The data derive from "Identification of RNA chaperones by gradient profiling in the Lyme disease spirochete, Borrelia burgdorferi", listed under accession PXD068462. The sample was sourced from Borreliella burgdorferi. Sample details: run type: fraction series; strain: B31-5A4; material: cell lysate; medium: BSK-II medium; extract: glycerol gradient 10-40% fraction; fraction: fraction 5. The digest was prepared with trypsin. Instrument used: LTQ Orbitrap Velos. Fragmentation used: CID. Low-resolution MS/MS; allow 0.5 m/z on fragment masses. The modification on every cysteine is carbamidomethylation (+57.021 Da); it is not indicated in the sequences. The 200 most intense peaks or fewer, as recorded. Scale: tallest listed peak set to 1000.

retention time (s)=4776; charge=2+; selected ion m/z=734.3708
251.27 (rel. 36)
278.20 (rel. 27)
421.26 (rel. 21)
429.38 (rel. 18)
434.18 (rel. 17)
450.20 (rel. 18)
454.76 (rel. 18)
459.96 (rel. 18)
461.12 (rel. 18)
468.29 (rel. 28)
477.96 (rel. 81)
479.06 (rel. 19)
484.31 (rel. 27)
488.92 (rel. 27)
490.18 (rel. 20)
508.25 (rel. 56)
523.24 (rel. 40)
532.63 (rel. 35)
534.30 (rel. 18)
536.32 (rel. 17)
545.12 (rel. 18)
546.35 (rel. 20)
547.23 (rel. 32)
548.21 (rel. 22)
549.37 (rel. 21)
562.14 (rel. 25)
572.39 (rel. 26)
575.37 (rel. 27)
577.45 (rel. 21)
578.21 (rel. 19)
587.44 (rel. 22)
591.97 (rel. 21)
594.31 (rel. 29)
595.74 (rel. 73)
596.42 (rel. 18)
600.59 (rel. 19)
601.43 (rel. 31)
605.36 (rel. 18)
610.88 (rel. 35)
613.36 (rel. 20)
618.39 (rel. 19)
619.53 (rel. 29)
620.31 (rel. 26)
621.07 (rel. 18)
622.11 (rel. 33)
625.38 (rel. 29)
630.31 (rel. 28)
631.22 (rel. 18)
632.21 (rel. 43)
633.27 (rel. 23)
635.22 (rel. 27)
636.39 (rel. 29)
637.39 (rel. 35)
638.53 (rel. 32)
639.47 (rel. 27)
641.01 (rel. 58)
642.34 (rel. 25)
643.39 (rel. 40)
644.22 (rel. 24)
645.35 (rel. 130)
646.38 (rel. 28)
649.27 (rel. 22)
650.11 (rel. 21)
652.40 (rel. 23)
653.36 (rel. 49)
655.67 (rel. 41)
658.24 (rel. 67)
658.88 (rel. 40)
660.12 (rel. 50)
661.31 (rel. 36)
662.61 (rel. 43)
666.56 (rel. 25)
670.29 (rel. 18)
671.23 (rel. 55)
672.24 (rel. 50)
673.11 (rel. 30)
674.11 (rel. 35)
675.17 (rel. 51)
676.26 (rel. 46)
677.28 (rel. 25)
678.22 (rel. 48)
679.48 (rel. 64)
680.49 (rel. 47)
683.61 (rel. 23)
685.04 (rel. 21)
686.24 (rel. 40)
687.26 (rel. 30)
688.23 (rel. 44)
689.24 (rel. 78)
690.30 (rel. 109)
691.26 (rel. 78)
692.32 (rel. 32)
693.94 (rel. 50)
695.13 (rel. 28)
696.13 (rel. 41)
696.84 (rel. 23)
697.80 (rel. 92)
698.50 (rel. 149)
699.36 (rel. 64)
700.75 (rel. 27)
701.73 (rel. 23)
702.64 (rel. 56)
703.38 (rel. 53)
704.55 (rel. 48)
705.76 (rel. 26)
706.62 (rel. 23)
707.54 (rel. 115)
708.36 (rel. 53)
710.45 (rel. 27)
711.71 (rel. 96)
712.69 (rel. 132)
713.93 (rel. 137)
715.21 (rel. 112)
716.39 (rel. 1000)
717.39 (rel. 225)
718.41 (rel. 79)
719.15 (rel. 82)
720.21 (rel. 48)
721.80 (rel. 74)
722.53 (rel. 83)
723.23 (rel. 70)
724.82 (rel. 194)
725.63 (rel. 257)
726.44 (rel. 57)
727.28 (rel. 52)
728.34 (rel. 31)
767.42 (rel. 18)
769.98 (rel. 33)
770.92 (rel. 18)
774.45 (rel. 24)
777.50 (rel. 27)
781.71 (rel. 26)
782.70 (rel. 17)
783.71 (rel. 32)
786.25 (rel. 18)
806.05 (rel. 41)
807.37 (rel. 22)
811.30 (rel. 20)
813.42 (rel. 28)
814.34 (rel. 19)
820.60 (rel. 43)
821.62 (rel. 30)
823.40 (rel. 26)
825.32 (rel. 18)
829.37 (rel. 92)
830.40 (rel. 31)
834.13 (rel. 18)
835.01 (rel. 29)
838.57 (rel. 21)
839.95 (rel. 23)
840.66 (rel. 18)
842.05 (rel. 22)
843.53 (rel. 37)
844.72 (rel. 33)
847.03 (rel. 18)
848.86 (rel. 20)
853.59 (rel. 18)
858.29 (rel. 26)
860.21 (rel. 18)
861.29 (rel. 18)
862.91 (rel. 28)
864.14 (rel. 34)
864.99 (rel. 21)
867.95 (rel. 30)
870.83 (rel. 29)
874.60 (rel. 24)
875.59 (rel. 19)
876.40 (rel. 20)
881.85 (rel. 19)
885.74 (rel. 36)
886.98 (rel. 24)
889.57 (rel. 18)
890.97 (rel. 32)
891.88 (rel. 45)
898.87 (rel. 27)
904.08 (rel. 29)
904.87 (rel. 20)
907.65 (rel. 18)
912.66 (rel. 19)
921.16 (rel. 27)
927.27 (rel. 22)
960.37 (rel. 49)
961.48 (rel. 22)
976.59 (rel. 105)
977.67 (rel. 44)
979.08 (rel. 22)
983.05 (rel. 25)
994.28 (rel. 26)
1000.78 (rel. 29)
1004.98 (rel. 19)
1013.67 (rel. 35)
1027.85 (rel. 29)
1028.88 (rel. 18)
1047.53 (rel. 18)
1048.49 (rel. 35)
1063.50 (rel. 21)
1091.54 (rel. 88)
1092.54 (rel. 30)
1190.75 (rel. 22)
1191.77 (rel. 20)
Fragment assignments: y3 +FVR 421.26, y4 +S 508.25, y5 +H 645.35, y6 +A 716.39, y7 +I 829.37, y8 +F 976.59, y9 +D 1091.54, b2 +YN 278.20, b7 823.40, b8 +H 960.37, precursor-H2O++ 725.63, y5 13C 646.38, y6 13C 717.39, y7 13C 830.40, b8 13C 961.48, y8 13C 977.67, y9 13C 1092.54
Matches:
  YNVDFIAHSFVR 0.99
Backbone bonds with an ion: 8 of 11; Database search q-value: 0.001; Observed mass: 1466.727 Da; Residues whose order the peaks leave open: Y1-N2, F10-R12